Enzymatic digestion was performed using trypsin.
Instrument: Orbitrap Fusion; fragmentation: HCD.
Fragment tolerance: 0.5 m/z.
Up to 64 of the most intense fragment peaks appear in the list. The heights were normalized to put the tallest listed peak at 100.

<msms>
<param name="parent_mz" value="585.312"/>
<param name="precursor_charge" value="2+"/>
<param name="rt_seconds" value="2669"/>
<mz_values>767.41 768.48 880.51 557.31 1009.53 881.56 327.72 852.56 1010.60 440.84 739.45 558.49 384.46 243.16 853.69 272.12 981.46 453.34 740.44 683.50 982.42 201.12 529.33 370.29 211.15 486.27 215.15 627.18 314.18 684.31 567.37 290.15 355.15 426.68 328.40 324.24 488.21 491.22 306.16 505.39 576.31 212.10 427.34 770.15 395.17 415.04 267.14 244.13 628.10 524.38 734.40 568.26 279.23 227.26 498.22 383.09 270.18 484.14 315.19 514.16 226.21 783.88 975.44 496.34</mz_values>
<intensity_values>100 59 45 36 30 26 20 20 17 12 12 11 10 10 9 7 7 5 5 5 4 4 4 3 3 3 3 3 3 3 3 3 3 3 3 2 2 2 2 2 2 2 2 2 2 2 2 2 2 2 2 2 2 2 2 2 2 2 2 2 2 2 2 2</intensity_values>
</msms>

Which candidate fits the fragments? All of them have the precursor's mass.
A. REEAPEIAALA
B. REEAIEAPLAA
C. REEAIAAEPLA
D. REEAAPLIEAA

Option D. A count of matched b and y ions gives 4 for A, 5 for B, 4 for C and 13 for D.

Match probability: 99%
Peak labels: y3 = 290.15 | b3 = 415.04 | b4 = 486.27 | b5 = 557.31 | b6++ = 327.72 | b7 = 767.41 | b7++ = 384.46 | b8 = 880.51 | b8++ = 440.84 | b9 = 1009.53 | y3-H2O = 272.12 | a5 = 529.33 | a7 = 739.45 | a8 = 852.56 | p-H2O++ = 576.31 | b5 M+1 = 558.49 | b7 M+1 = 768.48 | b8 M+1 = 881.56 | b9 M+1 = 1010.60